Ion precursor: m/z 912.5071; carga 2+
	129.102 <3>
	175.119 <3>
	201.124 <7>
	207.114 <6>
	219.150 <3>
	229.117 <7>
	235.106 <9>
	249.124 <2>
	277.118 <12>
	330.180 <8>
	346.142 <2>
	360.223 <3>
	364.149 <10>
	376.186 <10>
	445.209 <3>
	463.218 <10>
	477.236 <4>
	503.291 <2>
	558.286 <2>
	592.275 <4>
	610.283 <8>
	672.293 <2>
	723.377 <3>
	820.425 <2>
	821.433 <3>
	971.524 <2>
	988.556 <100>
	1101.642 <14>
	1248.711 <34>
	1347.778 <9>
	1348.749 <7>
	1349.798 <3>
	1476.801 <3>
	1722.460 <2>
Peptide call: ISFEVFLPIFQTINR (prob. 0.99)
Formula: C88H134N20O22
Explained intensity: 85%
Bonds covered: 7 of 14
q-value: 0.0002
Organism: Dreissena polymorpha
Stretches of unproven order: I1-S2, F3-E4, P8-Q11, T12-N14
Peak annotations:
y1+ +R: 175.119
y4+ +TIN: 503.291
y8+: 988.556
y9+ +L: 1101.642
y10+ +F: 1248.711
y11+ +V: 1347.778
b2+ +IS: 201.124
b4+ +FE: 477.236
b6+ +VF: 723.377
y8-NH3+: 971.524
b3-H2O+: 330.180
b5-H2O+: 558.286
int(SF-CO): 207.114
int(EV): 229.117
int(SF): 235.106
int(FE-CO): 249.124
int(FE): 277.118
int(SFE-H2O): 346.142
int(SFE): 364.149
int(FEV): 376.186
int(SFEV): 463.218

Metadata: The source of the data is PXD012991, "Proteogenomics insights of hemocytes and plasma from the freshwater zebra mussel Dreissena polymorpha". Sampled organism(s): Dreissena polymorpha. Proteins were cut into peptides with trypsin. Instrument = Q Exactive.